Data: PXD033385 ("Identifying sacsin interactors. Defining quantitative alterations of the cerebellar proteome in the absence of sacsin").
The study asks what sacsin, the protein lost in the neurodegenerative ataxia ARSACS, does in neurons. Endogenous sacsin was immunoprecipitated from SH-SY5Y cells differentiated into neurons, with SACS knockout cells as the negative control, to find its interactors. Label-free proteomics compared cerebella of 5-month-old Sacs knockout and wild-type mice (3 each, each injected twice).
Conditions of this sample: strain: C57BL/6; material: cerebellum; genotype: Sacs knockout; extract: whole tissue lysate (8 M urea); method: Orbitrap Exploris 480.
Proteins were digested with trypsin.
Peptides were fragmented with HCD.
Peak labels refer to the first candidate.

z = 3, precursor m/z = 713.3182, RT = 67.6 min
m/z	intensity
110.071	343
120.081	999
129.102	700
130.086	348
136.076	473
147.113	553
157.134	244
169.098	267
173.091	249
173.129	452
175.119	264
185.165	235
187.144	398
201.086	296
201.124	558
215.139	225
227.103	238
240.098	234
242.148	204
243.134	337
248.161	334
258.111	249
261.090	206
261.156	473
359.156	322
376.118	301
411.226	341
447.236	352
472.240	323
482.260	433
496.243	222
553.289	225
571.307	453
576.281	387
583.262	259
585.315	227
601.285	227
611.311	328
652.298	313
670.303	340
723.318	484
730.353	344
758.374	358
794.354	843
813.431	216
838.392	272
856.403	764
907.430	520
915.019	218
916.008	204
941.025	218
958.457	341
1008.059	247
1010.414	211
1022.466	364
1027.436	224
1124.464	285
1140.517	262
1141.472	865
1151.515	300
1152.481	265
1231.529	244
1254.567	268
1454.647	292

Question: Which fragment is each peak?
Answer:
y1-H2O 129.10
y1-NH3 130.09
y1 147.11
y3 261.16
int. MED 376.12
y4 447.24
b5-H2O 496.24
y5 576.28
b6 601.29
b7-H2O 670.30
y6 723.32
y7-CH4SO 730.35
y7 794.35
b9-H2O 838.39
b9 856.40
y8 907.43
y9 1022.47
y10 1151.52
b12 1231.53

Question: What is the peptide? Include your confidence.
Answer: SPESLSSPAMEDLAM[Oxidation]EWGGK (confident, 99%)

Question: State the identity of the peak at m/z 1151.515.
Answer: Peak m/z 1151.515 -> y10: the last 10 residues (EDLAMEWGGK), charge 1+.